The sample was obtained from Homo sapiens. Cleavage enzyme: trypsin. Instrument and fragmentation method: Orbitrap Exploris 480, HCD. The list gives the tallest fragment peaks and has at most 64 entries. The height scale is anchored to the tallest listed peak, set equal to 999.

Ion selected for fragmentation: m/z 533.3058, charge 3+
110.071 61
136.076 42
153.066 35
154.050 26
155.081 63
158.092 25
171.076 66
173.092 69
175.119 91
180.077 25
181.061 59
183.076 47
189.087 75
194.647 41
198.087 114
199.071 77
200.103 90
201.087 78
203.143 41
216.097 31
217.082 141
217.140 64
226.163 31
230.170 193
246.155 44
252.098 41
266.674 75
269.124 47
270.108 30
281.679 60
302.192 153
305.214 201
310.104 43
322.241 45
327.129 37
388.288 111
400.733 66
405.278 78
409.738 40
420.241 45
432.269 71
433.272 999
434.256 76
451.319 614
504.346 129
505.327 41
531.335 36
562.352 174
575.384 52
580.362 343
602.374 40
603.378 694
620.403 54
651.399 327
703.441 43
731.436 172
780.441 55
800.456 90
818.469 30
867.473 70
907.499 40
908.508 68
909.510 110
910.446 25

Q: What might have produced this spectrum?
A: (+304.21)-QVAQSEAEK(+304.21)
P(correct): 99%

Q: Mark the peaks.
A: 173.092 -> int EA-CO | 183.076 -> int EA-H2O | 189.087 -> int SE-CO | 198.087 -> int QS-H2O | 199.071 -> int SE-H2O | 200.103 -> int AQ | 201.087 -> int EA | 216.097 -> int QS | 217.082 -> int SE | 226.163 -> y1++ | 281.679 -> y2-H2O++ | 305.214 -> intact tag | 405.278 -> a1 | 433.272 -> b1 | 451.319 -> y1 | 504.346 -> a2 | 562.352 -> y2-H2O | 575.384 -> a3 | 580.362 -> y2 | 603.378 -> b3 | 651.399 -> y3 | 703.441 -> a4 | 731.436 -> b4 | 780.441 -> y4 | 800.456 -> b5-H2O | 818.469 -> b5 | 867.473 -> y5

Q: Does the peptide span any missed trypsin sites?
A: Count: 0.

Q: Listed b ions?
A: b1, b3, b4 and b5.

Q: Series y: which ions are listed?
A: y1, y2, y3, y4 and y5.

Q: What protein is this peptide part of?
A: Zinc finger CCCH domain-containing protein 15 (ZC3H15, Q8WU90), residues 59 to 67.